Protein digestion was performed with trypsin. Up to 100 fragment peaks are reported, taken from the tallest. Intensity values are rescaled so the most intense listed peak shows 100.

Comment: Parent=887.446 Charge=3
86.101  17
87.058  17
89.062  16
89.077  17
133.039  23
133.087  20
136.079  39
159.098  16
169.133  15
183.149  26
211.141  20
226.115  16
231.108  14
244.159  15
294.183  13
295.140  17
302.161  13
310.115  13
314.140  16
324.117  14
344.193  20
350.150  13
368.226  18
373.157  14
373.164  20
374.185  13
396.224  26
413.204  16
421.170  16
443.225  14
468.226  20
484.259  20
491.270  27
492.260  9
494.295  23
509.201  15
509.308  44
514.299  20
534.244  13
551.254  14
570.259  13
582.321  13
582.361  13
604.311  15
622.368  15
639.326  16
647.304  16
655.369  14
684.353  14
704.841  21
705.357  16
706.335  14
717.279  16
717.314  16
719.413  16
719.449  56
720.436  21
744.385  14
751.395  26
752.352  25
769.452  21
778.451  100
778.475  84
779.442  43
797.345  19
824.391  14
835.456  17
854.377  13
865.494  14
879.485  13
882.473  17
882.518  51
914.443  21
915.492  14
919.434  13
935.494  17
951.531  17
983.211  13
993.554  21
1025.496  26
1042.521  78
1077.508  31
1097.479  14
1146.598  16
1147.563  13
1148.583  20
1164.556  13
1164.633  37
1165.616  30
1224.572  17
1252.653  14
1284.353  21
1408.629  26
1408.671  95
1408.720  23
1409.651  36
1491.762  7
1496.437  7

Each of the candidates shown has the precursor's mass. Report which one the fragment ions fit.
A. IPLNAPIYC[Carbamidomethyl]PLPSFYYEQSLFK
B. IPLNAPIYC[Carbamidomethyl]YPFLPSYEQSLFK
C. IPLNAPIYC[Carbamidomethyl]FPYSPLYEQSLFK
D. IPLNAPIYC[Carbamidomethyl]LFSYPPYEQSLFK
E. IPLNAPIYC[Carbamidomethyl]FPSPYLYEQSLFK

A, which is IPLNAPIYC[Carbamidomethyl]PLPSFYYEQSLFK. The number of matched b and y ions is 14 for A, 9 for B, 9 for C, 9 for D and 9 for E.

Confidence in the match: near certain, 99%
Peak identities: 294.183 = y2; 494.295 = y4; 622.368 = y5; 751.395 = y6; 1077.508 = y8; 1224.572 = y9; 1408.671 = y11; 704.841 = y11(2+); 211.141 = b2; 509.308 = b5; 719.449 = b7; 882.518 = b8; 1042.521 = b9; 1252.653 = b11; 647.304 = y10-H2O(2+); 865.494 = b8-NH3; 1025.496 = b9-NH3; 183.149 = a2; 396.224 = PLNA internal; 421.170 = YEQ internal; 468.226 = C[Carbamidomethyl]PLP internal; 705.357 = PLPSFY internal